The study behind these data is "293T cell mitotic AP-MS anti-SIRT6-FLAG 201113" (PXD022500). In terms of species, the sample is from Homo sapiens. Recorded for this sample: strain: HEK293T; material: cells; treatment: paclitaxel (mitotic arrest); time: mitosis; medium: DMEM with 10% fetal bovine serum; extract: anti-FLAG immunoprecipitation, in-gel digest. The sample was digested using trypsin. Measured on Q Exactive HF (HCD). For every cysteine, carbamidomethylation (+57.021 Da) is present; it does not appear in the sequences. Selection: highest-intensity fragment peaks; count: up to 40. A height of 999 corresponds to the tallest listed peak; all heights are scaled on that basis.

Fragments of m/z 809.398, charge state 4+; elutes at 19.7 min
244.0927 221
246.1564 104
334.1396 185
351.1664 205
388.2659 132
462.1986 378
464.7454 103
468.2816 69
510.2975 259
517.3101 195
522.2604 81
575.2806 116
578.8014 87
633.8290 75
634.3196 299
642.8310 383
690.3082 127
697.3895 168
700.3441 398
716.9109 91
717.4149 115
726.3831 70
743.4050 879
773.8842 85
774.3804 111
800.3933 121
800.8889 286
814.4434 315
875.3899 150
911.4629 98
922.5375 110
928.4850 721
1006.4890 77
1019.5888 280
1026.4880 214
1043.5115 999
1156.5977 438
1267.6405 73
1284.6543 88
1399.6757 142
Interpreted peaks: 697.3895 y(6) | 922.5375 y(8) | 1019.5888 y(9) | 510.2975 y(9)^2 | 716.9109 y(13)^2 | 468.2816 y(4)-NH3 | 717.4149 y(13)^2 M+1
First choice: SLENETLNKEEDCH(+15.99)SPTSKPPKPDQPLK - 30%; or anything else - 70%
Measured neutral mass: 3233.563 Da